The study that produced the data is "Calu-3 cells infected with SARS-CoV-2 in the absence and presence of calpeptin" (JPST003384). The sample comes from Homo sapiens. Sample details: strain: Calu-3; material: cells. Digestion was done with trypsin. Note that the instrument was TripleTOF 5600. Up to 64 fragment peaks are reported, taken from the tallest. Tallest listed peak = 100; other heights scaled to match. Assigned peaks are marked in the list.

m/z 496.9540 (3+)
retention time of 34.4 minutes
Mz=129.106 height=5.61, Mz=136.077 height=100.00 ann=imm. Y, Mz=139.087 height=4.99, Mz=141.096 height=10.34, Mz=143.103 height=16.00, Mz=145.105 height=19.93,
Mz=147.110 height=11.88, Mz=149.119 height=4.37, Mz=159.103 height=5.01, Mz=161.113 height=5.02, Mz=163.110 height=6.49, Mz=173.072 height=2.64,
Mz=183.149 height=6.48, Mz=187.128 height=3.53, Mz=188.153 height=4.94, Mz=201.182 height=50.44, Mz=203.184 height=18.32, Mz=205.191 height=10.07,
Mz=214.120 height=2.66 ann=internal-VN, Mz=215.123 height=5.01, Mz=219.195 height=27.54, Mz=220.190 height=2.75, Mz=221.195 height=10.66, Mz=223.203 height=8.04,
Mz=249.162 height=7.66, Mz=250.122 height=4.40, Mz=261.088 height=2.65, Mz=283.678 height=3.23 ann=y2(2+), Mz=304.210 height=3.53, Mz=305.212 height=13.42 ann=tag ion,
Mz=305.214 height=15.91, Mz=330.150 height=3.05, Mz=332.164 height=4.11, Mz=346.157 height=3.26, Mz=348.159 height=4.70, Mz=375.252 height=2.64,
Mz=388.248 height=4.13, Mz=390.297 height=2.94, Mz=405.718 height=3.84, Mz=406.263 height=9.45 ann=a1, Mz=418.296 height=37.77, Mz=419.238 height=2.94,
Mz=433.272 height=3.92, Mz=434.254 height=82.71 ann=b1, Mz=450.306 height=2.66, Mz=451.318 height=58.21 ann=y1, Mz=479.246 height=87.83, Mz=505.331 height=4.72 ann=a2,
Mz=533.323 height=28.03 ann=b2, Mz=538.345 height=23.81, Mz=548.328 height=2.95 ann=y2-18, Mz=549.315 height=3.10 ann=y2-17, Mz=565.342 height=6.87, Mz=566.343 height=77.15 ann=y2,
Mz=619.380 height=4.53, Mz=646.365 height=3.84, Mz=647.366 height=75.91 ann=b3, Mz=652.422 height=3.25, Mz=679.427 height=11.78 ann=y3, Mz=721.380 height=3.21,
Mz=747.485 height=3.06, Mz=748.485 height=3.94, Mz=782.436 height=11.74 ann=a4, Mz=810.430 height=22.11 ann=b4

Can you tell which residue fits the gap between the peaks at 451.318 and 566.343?
For a gap of 115.025, the match is aspartate (D), with residue mass 115.027.

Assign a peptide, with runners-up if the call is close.
(+304.21)-EVNYIDK(+304.21)
ID confidence: 0.99

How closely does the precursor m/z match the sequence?
Using the theoretical m/z of 496.9554, one obtains an error of -2.9 ppm.

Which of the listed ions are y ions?
y1, y2 and y3.

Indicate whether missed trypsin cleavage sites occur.
None present.

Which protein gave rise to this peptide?
Quinone oxidoreductase (CRYZ, Q08257), residues 202 to 208.